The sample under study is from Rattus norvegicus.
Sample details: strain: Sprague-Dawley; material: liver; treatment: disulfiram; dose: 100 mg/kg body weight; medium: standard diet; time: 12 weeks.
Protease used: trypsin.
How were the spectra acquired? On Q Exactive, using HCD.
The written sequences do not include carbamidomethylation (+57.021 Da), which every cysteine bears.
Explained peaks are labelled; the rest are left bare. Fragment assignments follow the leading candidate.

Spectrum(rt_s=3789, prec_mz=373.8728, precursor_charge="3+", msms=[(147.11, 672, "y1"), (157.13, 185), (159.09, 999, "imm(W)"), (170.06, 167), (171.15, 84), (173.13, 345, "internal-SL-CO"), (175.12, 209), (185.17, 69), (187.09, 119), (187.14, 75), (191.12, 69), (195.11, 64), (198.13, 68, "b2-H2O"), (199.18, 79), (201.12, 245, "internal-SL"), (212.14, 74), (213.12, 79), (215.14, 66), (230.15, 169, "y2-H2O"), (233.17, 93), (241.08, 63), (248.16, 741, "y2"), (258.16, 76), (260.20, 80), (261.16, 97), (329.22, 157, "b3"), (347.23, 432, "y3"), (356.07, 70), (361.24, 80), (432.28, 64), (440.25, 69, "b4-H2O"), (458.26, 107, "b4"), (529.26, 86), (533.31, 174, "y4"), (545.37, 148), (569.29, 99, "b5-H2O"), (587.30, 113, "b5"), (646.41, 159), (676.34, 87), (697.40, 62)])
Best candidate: KSLEEWVTK
Estimated confidence: 99%
Modified residues: none
Formula: C51H82N12O16
Precursor error: -0.5 ppm
Cleavages seen: 6 of 8
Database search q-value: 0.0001
Precursor neutral mass: 1118.597 Da
Order taken from the database: K1-L3